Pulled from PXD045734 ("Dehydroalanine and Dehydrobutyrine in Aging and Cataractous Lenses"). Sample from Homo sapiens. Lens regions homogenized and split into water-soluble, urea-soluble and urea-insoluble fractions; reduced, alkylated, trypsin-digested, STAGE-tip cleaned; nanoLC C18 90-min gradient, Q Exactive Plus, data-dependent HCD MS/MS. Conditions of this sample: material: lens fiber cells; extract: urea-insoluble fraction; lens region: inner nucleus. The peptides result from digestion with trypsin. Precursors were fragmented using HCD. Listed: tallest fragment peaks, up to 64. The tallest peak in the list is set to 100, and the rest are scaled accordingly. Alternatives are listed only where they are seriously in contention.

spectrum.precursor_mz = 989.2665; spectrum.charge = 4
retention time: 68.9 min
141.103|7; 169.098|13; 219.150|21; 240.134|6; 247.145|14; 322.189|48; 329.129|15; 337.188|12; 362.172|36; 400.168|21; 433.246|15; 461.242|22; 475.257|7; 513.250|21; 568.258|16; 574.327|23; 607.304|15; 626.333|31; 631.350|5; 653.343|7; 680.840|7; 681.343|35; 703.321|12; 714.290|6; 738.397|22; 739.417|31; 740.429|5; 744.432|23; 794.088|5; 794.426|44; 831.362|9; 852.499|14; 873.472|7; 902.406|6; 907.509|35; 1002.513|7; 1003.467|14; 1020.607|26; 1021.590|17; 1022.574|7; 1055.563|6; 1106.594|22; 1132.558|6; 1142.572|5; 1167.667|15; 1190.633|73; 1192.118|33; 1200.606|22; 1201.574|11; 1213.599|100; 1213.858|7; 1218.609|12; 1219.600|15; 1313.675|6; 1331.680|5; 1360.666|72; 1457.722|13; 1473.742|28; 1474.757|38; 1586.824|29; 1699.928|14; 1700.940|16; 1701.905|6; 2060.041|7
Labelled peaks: {"141.103": "int. PA-CO", "169.098": "int. PA", "219.150": "a_2", "240.134": "int. APA", "247.145": "b_2", "322.189": "y_2", "329.129": "int. PAC(cam)", "337.188": "int. PAPA", "362.172": "b_3", "400.168": "int. APAC(cam)", "433.246": "a_4", "461.242": "b_4", "513.250": "int. PAC(cam)AL", "568.258": "int. PAPAC(cam)A", "574.327": "b_5", "607.304": "y_10++", "626.333": "int. PAC(cam)ALL", "631.350": "b_6", "680.840": "y_11++", "703.321": "y_5", "744.432": "b_7", "794.088": "y_21+++", "831.362": "y_6", "873.472": "b_8", "902.406": "y_7", "1002.513": "b_9", "1003.467": "y_8", "1106.594": "y_19++", "1190.633": "y_21++", "1213.599": "y_10", "1218.609": "b_11", "1313.675": "b_12-H2O", "1331.680": "b_12", "1360.666": "y_11", "1457.722": "b_14-H2O", "1473.742": "y_12", "1474.757": "y_12 isotope", "1586.824": "y_13", "1699.928": "y_14", "1700.940": "y_14 isotope"}
Peptide matches:
  FVDVLGLEEESLGSVPAPAC(cam)ALLLLFPLTAQHEN(deam)FR - 98%
Modified residues: carbamidomethylation on C20 and deamidation on N34; Elemental formula: C181H281N43O54S; Calculated mass: 3953.0285 Da; Precursor error: +2.1 ppm; Cleavages seen: 22 of 35; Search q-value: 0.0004; Source protein: Ubiquitin carboxyl-terminal hydrolase isozyme L1 (UCHL1, P09936); Residues: 28-63; Species: Homo sapiens